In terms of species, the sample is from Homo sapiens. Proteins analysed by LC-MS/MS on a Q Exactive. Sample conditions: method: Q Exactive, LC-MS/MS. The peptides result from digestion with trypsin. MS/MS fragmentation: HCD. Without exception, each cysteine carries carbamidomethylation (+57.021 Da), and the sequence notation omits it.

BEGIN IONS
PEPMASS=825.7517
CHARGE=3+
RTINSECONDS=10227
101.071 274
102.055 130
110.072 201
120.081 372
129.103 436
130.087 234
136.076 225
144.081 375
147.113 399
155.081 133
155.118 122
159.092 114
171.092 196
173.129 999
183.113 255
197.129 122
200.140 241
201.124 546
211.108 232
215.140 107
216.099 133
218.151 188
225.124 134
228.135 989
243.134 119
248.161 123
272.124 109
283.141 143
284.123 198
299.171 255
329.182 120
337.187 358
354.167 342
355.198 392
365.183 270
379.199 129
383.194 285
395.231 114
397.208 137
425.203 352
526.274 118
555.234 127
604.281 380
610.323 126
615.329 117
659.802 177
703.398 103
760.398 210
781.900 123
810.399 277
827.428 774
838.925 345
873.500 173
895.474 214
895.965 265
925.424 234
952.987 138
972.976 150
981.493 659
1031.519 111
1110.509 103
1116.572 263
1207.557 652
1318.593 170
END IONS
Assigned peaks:
- 147.113: y1
- 248.161: y2
- 395.231: y3
- 526.274: y4
- 810.399: y6
- 925.424: y7
- 1110.509: y9
- 1207.557: y10
- 604.281: y10++
- 981.493: y17++
- 228.135: b2
- 299.171: b3
- 129.103: y1-H2O
- 130.087: y1-NH3
- 1318.593: y11-NH3
- 659.802: y11-NH3++
- 972.976: y17-NH3++
- 211.108: b2-NH3
- 383.194: b4-NH3
- 610.323: b6-NH3
- 200.140: a2
- 283.141: internal QPG
- 329.182: internal TNI
- 101.071: imm Q
- 102.055: imm E
- 110.072: imm H
- 120.081: imm F
Peptide: LNATNIELATVQPGQN[Deamidated]FHMFTK (0.98)
Modified residues: deamidation on N16; Calculated mass: 2474.2264 Da; Explained intensity: 46%; Source protein: Proteasome subunit alpha type-5 (PSMA5, P28066); Residues: 210-231; Observed mass: 2474.233 Da